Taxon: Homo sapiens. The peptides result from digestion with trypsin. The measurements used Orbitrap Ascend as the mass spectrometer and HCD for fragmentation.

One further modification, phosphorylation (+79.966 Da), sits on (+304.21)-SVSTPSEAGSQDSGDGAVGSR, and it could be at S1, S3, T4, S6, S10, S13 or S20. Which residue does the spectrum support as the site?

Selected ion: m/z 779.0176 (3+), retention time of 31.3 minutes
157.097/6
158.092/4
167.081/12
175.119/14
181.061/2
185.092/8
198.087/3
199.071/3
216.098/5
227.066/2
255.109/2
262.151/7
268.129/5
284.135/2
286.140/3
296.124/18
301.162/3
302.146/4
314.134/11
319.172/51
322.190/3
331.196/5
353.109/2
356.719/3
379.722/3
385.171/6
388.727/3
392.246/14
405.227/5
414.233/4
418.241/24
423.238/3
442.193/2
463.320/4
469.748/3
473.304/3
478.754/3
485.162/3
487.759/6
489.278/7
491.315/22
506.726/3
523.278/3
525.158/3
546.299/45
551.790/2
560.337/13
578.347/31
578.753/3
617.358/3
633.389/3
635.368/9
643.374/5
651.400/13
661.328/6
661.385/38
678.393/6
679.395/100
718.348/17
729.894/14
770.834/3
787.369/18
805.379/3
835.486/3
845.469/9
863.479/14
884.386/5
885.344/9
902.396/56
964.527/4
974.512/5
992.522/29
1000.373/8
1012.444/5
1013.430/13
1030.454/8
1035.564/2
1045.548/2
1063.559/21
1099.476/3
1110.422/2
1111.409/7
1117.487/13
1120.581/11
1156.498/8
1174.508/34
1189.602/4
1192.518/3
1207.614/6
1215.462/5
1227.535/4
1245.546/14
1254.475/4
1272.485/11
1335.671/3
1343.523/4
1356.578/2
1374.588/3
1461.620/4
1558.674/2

With the modification on S13 there is a fit to y(9) at 885.344, y(10) at 1000.373 and b(10) at 1207.614; with it on S10 there is not. On the basis of b(6) at 863.479, b(7) at 992.522 and b(8) at 1063.559, the site that fits is S13, not S6. It is S13, and not S20, that fits y(3) at 319.172, y(4) at 418.241 and y(6) at 546.299. The modification is assigned to S13: (+304.21)-SVSTPSEAGSQDS(+79.97)GDGAVGSR.

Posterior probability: 99%
Annotation:
internal VG	157.097
y(1)-NH3	158.092
internal PS-H2O	167.081
y(1)	175.119
internal PS	185.092
internal SQ-H2O	198.087
internal SQ	216.098
y(2)	262.151
internal STP-H2O	268.129
internal STP	286.140
internal PSE-H2O	296.124
y(3)-H2O	301.162
y(3)-NH3	302.146
internal PSE	314.134
y(3)	319.172
internal PSEA	385.171
b(1)	392.246
y(4)	418.241
internal PSEAG	442.193
a(2)	463.320
b(2)-H2O	473.304
y(5)	489.278
b(2)	491.315
y(6)	546.299
b(3)-H2O	560.337
b(3)	578.347
a(4)	651.400
y(7)	661.328
b(4)-H2O	661.385
b(4)	679.395
y(8)	718.348
y(9)-H3PO4	787.369
a(6)	835.486
b(6)-H2O	845.469
b(6)	863.479
y(9)	885.344
y(10)-H3PO4	902.396
a(7)	964.527
b(7)-H2O	974.512
b(7)	992.522
y(10)	1000.373
y(11)-H3PO4	1030.454
a(8)	1035.564
b(8)-H2O	1045.548
b(8)	1063.559
y(11)-H2O	1110.422
y(11)-NH3	1111.409
y(12)-H3PO4	1117.487
b(9)	1120.581
y(13)-H3PO4	1174.508
b(10)-H2O	1189.602
b(10)	1207.614
y(12)	1215.462
y(14)-H3PO4	1245.546
y(13)-H2O	1254.475
y(13)	1272.485
b(11)	1335.671
y(14)	1343.523
y(15)-H3PO4	1374.588
y(16)-H3PO4	1461.620
y(17)-H3PO4	1558.674